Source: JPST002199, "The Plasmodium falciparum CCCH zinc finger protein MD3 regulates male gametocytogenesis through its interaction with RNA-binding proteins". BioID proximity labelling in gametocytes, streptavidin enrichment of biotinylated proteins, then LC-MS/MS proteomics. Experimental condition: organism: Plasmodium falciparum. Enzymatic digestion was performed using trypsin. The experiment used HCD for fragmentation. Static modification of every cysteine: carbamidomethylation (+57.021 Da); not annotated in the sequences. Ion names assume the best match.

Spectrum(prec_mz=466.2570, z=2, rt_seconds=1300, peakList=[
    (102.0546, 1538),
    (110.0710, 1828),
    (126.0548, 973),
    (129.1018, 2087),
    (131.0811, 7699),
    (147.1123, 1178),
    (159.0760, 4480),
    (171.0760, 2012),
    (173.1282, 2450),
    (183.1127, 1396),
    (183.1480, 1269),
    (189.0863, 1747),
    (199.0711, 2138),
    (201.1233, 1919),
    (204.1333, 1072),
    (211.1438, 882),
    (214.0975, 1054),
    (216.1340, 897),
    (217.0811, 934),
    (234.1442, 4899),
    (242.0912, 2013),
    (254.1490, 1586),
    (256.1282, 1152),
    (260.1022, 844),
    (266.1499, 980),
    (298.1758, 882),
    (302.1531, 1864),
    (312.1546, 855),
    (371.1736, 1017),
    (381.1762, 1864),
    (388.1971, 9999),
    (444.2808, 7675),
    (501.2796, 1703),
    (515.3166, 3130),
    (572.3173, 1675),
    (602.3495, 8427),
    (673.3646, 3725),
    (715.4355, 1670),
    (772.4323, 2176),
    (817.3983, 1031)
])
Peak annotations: y1 +K 147.11 | y2 +S 234.14 | y4 +PI 444.28 | y5 +A 515.32 | y6 +S 602.35 | y7 +L 715.44 | b2 +ES 217.08 | y1-H2O 129.10 | y2-H2O 216.13 | b2-H2O 199.07 | b3-H2O 312.15 | a1 102.05 | a2 189.09 | SAP internal 256.13 | PIS internal 298.18
Candidate sequences:
1. ESLSAPISK: confident, 99%
Chemical formula: C40H70N10O15 | Matched intensity: 41% | Cleavages seen: 6 of 8 | Stretches of unproven order: E1-S2, P6-I7